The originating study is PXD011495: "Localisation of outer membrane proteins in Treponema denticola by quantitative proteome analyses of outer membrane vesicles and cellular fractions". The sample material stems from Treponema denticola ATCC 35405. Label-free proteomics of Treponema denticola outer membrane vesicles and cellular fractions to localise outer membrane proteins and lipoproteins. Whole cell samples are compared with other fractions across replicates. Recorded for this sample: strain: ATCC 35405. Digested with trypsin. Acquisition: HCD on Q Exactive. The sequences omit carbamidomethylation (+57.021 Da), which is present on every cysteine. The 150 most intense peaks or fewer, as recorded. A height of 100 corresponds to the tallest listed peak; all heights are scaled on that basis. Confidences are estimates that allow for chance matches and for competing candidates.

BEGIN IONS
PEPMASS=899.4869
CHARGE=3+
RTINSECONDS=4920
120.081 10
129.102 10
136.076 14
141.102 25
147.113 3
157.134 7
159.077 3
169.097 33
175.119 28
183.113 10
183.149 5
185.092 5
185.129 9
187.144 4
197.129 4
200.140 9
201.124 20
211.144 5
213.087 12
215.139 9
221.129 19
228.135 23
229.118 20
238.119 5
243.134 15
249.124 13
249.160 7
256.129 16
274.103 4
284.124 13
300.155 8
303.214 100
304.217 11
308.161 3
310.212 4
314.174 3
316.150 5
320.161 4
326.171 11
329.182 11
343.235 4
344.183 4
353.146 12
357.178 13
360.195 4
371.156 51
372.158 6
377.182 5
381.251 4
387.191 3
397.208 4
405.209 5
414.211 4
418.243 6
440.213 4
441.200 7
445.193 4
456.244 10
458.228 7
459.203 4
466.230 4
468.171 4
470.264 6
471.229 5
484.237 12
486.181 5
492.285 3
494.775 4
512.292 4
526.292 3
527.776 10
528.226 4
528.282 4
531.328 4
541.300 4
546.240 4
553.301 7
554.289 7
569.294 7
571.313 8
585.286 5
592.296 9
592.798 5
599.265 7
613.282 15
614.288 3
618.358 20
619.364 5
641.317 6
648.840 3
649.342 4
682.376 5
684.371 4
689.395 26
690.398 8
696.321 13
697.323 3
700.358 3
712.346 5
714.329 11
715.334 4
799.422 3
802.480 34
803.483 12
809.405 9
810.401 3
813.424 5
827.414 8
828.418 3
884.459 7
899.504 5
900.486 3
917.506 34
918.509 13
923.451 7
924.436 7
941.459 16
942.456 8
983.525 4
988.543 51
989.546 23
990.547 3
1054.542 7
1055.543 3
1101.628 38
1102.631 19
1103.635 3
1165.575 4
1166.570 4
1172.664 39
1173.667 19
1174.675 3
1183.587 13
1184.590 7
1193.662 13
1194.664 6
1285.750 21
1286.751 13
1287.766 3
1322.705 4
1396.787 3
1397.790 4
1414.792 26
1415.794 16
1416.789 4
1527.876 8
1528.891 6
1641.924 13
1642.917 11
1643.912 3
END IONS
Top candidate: IDPASDIETINIELALADLASLDKR
Confidence: near certain, 99%
Other candidates: none
Theoretical neutral mass: 2695.4280 Da
Share of listed intensity explained: 70%
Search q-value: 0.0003
Species: Treponema denticola
Order not fixed by the main ion series: I1-D2, E8-I10
What each peak is: 303.214 y2+, 988.543 y9+, 371.156 int(DPAS), 1172.664 y11+, 1101.628 y10+, 802.480 y7+, 917.506 y8+, 169.097 int(PA), 175.119 y1+, 689.395 y6+, 1414.792 y13+, 141.102 int(PA-CO), 989.546 y9+ 13C, 228.135 int(IN), 1285.750 y12+, 201.124 a2+, 618.358 y5+, 229.118 b2+, 1173.667 y11+ 13C, 1102.631 y10+ 13C, 1415.794 y13+ 13C, 256.129 int(PAS), 613.282 int(PASDIE), 243.134 int(IE), 918.509 y8+ 13C, 357.178 int(NIE), 1286.751 y12+ 13C, 1641.924 y15+, 284.124 int(DPA), 484.237 b5+, 803.483 y7+ 13C, 213.087 int(DP), 304.217 y2+ 13C, 326.171 b3+, 1642.917 y15+ 13C, 329.182 int(TIN), 456.244 a5+, 200.140 int(IN-CO), 185.129 int(LA), 215.139 int(TI), 300.155 int(LAD), 1527.876 y14+, 690.398 y6+ 13C, 924.436 b9-H2O+, 599.265 b6+, 458.228 int(ETIN), 157.134 int(LA-CO), 418.243 y3+, 470.264 int(INIE), 372.158 int(DPAS) 13C, 1528.891 y14+ 13C, 316.150 int(SDI), 238.119 int(PAS-H2O), 185.092 int(DP-CO), 712.346 b7+, 619.364 y5+ 13C, 344.183 int(IET), 197.129 int(TI-H2O), 397.208 b4+, 187.144 int(TI-CO), 445.193 int(SDIE), 466.230 b5-H2O+, 1416.789 y13+ 13C2, 274.103 int(ASD), 494.775 y9++, 1397.790 y13-H2O+ 13C, 531.328 y4+, 990.547 y9+ 13C2, 314.174 int(ELA), 308.161 b3-H2O+, 1643.912 y15+ 13C2, 1396.787 y13-H2O+, 614.288 int(PASDIE) 13C, 1103.635 y10+ 13C2, 387.191 int(ASDI), 1174.675 y11+ 13C2, 159.077 int(AS)
Likely co-fragmented peptide: TFAGVEPIVAMLSFSTK/2 at m/z 899.48, with 147.113 y1+, 249.124 b2+, 320.161 b3+, 377.182 b4+, 569.294 y5+, 682.376 y6+, 813.424 y7+, 884.459 y8+, 983.525 y9+, 1193.662 y11+, 1322.705 y12+